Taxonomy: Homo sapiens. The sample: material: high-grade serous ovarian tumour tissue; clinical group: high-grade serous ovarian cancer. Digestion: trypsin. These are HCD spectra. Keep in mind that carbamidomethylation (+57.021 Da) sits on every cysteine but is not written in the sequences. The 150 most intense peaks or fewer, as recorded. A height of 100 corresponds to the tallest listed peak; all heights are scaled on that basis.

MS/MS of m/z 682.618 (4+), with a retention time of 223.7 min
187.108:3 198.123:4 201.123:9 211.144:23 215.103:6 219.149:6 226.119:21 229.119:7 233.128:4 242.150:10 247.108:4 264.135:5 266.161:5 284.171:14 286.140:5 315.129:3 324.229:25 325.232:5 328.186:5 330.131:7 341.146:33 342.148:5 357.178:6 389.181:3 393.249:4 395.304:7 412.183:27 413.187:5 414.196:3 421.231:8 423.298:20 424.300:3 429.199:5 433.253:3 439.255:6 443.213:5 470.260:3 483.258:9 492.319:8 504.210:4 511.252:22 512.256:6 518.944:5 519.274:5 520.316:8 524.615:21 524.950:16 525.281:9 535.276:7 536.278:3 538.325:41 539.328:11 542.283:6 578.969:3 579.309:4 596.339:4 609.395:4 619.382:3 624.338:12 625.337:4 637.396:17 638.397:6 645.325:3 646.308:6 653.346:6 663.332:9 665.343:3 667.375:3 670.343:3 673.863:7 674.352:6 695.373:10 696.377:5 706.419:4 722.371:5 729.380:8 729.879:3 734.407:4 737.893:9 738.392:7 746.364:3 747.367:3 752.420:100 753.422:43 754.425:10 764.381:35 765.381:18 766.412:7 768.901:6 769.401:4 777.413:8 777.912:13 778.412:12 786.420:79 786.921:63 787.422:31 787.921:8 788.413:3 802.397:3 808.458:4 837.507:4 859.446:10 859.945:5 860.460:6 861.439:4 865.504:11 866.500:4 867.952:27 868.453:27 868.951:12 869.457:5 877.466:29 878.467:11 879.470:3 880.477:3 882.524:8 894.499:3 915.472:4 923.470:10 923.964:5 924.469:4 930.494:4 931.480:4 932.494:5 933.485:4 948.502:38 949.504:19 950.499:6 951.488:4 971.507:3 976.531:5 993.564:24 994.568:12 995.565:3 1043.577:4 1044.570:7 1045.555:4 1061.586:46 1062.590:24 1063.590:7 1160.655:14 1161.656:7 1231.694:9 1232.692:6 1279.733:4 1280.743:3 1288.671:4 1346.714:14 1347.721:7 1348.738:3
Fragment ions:
y2 284.171
y3 421.231
y4 535.276
y5 663.332
y6 764.381
y7 877.466
y8 948.502
y9 1061.586
y10 1160.655
y11 1231.694
y12 1346.714
y12++ 673.863
y13++ 737.893
y14++ 786.420
y14+++ 524.615
y15++ 867.952
y15+++ 578.969
b2 211.144
b3 324.229
b4 423.298
b5 538.325
b6 637.396
b7 752.420
b8 865.504
b9 993.564
y2-H2O 266.161
y5-NH3 646.308
y6-H2O 746.364
y8-H2O 930.494
y8-NH3 931.480
y9-H2O 1043.577
y9-NH3 1044.570
y13-NH3++ 729.380
y14-H2O++ 777.413
y14-NH3++ 777.912
y16-NH3++ 923.470
b5-H2O 520.316
b6-H2O 619.382
b7-H2O 734.407
b9-NH3 976.531
a4 395.304
a6 609.395
a8 837.507
internal VD-CO 187.108
internal PQ-CO 198.123
internal DL-CO 201.123
internal VD 215.103
internal PQ 226.119
internal DL 229.119
internal LQ 242.150
internal DAV 286.140
internal QDA 315.129
internal LVD 328.186
internal DVD 330.131
internal PQD 341.146
internal DLQ 357.178
internal QYP 389.181
internal PQDA 412.183
internal QDAV 414.196
internal VDVD 429.199
internal DVDL 443.213
internal YPQD 504.210
internal PQDAV 511.252
internal PQDAVL 624.338
b3 M+1 325.232
internal PQD M+1 342.148
internal PQDA M+1 413.187
b4 M+1 424.300
internal PQDAV M+1 512.256
y14+++ M+1 524.950
y14+++ M+2 525.281
y4 M+1 536.278
b5 M+1 539.328
y15+++ M+1 579.309
internal PQDAVL M+1 625.337
b6 M+1 638.397
y13-NH3++ M+1 729.879
y13++ M+1 738.392
b7 M+1 753.422
b7 M+2 754.425
y6 M+1 765.381
y14-NH3++ M+1 778.412
y14++ M+1 786.921
y14++ M+2 787.422
y14++ M+3 787.921
b8 M+1 866.500
y15++ M+1 868.453
y15++ M+2 868.951
y15++ M+3 869.457
y7 M+1 878.467
y7 M+2 879.470
y7 M+3 880.477
y16-NH3++ M+1 923.964
y16-NH3++ M+2 924.469
y8 M+1 949.504
y8 M+2 950.499
b9 M+1 994.568
b9 M+2 995.565
y9 M+1 1062.590
y9 M+2 1063.590
y10 M+1 1161.656
y11 M+1 1232.692
y12 M+1 1347.721
Peptide call: PLLVDVDLQYPQDAVLALTQNHHK (confidence 0.99)
Chemical formula: C123H195N33O37
Theoretical neutral mass: 2726.4392 Da
Share of listed intensity explained: 86%
Cleavages seen: 21 of 23
From protein: Inter-alpha-trypsin inhibitor heavy chain H1 (ITIH1, P19827)
Taxon: Homo sapiens
Measured neutral mass: 2726.443 Da
Order not shown by the fragments: P1-L2, H23-K24